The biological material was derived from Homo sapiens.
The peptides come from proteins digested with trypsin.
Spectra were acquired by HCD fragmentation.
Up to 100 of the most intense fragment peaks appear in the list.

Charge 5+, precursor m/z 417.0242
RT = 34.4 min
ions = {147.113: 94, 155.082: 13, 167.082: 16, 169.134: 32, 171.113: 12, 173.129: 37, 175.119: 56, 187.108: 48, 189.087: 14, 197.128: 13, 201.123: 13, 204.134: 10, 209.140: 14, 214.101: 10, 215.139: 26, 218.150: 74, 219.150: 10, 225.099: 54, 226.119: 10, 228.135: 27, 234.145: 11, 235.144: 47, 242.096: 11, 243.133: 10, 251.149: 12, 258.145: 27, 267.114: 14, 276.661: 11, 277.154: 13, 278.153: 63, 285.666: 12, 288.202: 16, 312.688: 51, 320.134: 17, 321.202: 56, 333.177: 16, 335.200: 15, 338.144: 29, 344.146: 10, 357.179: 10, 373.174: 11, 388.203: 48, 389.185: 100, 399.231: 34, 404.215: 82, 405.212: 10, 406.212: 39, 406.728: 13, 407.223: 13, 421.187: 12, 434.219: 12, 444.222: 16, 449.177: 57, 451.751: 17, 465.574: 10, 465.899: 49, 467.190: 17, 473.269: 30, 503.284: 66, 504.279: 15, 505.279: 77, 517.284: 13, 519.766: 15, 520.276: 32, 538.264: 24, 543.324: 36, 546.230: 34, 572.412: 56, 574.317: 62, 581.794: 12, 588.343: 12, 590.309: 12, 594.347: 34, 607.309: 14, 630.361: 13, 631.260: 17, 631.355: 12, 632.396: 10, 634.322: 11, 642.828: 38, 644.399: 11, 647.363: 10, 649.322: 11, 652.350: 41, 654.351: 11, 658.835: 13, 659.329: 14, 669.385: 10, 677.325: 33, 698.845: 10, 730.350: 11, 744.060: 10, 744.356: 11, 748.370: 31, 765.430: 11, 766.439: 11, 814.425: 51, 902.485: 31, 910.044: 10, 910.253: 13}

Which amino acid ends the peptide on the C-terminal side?
K = lysine.

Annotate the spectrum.
147.113: y1; 278.153: y2; 406.212: y3; 505.279: y4; 652.350: y5; 765.430: y6; 902.485: y7; 451.751: y7++; 520.276: y8++; 607.309: y10++; 405.212: y10+++; 642.828: y11++; 473.269: b4; 285.666: b5++; 669.385: b6; 335.200: b6++; 399.231: b7++; 590.309: b11++; 658.835: b12++; 388.203: y3-H2O; 389.185: y3-NH3; 634.322: y11-NH3++; 228.135: b4-H2O++; 276.661: b5-H2O++; 277.154: b5-NH3++; 581.794: b11-NH3++

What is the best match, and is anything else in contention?
KKDTPVQASSHHLFVQMK [99%]

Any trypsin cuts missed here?
2: after K1 and K2.